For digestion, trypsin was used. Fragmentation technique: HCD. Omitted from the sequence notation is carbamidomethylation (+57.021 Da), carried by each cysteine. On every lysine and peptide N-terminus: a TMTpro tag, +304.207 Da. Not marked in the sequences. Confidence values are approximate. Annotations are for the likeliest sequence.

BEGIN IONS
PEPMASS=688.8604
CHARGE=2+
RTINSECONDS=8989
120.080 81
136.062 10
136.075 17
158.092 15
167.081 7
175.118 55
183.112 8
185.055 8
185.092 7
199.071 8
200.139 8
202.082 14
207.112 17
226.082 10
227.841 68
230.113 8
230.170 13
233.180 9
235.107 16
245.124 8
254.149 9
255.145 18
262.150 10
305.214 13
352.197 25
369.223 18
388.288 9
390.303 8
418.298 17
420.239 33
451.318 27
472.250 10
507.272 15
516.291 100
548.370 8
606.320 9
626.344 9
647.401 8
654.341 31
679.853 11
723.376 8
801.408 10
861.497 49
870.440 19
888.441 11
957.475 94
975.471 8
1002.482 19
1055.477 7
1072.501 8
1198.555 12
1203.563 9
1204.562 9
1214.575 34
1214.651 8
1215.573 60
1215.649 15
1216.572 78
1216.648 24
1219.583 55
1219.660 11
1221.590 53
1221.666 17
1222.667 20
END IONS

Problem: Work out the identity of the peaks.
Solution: imm F (120.080); y1-NH3 (158.092); y1 (175.118); y2-NH3 (245.124); y2 (262.150); cleaved tag (305.214); b1 (420.239); y4-NH3 (472.250); b2 (507.272); a3 (626.344); b3 (654.341); precursor-H2O^2 (679.853); y6 (723.376); b4 (801.408); y7 (870.440); b5 (888.441); y8 (957.475); b6 (1002.482)

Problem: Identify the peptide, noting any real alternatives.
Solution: DSFFSNISR
ID confidence: 0.99
Not ruled out: none

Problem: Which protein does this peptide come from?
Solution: TBC1 domain family member 5 (TBC1D5, Q92609), residues 563 to 571.

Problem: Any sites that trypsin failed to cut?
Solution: Missed cleavages: none.

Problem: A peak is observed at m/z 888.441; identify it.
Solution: The ion observed at m/z 888.441 is b5. It represents the first 5 residues (DSFFS), charge 1+.